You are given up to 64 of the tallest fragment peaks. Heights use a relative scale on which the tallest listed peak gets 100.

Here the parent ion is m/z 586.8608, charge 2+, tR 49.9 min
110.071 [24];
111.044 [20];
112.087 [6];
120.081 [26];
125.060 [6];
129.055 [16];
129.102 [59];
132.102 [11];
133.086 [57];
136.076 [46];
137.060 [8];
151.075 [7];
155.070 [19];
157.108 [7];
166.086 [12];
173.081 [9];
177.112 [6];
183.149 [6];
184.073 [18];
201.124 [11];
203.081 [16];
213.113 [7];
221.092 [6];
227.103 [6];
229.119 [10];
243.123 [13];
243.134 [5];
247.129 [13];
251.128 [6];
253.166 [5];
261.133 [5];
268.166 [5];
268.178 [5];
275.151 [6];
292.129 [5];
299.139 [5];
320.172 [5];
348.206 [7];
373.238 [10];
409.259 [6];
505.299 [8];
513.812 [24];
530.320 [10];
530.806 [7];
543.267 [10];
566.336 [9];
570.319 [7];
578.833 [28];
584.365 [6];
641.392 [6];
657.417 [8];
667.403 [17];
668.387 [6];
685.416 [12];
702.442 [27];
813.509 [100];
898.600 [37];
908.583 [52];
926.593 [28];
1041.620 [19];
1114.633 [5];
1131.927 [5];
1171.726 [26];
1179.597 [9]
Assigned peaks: 112.09 immonium R-NH3; 132.10 y1; 229.12 y2-H2O; 247.13 y2; 268.18 b2-NH3; 513.81 y8-H2O++; 584.37 b4; 657.42 a5; 667.40 b5-H2O; 668.39 b5-NH3; 685.42 b5; 813.51 b6; 898.60 a7; 908.58 b7-H2O; 926.59 b7; 1041.62 b8
Peptide: KRLWTKIDL
Confidence in the match: secure
Modifications: none | Calculated monoisotopic mass: 1171.7077 Da | Intensity explained: 36% | Backbone bonds with an ion: 5 of 8 | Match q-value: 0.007 | Protein match: Lysine-specific demethylase 2A (KDM2A, Q9Y2K7) | Observed mass: 1171.707 Da | Residues whose order the peaks leave open: K1-W4

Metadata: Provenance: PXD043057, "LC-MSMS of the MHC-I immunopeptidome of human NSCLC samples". Biological source: Homo sapiens. Conditions of this sample: material: lung tumor tissue; clinical group: non-small cell lung carcinoma; extract: MHC class I immunoprecipitation (W6/32), eluted peptides. Note that the peptides were measured with no protease digestion. MS/MS acquired on orbitrap.